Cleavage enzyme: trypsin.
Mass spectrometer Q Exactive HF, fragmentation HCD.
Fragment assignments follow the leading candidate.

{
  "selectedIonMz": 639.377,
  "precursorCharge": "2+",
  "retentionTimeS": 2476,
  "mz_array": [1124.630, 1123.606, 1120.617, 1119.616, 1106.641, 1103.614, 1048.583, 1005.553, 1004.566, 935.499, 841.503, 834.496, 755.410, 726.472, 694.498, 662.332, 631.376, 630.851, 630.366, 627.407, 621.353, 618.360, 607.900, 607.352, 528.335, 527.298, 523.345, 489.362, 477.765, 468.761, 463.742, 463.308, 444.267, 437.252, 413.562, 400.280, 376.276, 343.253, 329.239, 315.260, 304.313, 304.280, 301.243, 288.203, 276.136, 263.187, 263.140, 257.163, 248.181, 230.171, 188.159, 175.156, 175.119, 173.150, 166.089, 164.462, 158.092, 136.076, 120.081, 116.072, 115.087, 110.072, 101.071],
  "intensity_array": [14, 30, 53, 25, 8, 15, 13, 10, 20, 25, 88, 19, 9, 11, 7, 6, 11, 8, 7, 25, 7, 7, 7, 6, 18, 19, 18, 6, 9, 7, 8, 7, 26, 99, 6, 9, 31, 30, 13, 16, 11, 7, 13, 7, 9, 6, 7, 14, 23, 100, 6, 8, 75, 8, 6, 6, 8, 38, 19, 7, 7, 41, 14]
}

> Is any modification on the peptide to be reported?
Yes, as follows: a TMT 6/10/11-plex tag on the N-terminus.

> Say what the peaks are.
y1 175.119; y3 437.252; y8 935.499; b1 343.253; b2 400.280; b3 528.335; b4 627.407; b5 726.472; b6 841.503; b7 1004.566; b8 1103.614; y1-NH3 158.092; y2-NH3 257.163; a1 315.260; parent-H2O++ 630.366; parent-NH3++ 630.851; internal YV 263.140; Imm-Q 101.071; Imm-Y 136.076; intact tag 230.171

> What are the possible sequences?
(+229.16)-LGQVVDYVR
Conf.: 0.99